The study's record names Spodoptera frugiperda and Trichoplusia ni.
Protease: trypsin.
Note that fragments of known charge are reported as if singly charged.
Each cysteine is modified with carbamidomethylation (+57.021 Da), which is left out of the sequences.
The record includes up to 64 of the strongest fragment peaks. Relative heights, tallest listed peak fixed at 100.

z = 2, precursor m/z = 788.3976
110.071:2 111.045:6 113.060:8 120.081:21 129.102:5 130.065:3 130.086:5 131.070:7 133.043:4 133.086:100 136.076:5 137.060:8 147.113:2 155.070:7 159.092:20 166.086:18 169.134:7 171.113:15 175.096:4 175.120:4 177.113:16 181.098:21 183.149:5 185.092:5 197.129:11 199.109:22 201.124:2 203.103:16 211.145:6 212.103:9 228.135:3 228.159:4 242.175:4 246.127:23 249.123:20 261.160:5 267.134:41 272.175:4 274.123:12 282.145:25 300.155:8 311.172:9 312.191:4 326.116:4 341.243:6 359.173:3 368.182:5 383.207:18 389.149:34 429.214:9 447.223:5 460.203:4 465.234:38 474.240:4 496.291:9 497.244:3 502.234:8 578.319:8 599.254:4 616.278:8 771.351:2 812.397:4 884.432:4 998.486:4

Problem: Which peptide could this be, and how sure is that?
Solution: CLDINPVWLPTTF
Posterior probability: 0.99

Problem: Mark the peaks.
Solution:
ion	m/z
y1+	166.086
y2+	267.134
y3+	368.182
y4+	465.234
y5+	578.319
b2+	274.123
b3+	389.149
b4+	502.234
b5+	616.278
b7+	812.397
b8+	998.486
y2-H2O+	249.123
y4-H2O+	447.223
b5-NH3+	599.254
a1+	133.043
a2+	246.127
a4+	474.240
internal PTT-H2O	282.145
internal PTT	300.155
internal NPV	311.172
internal LPT	312.191
internal PVW	383.207
internal PVWL	496.291
imm F	120.081
imm W	159.092

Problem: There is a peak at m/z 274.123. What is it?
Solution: mz=274.123; ion=b2+; description=the first 2 residues (CL), charge 1+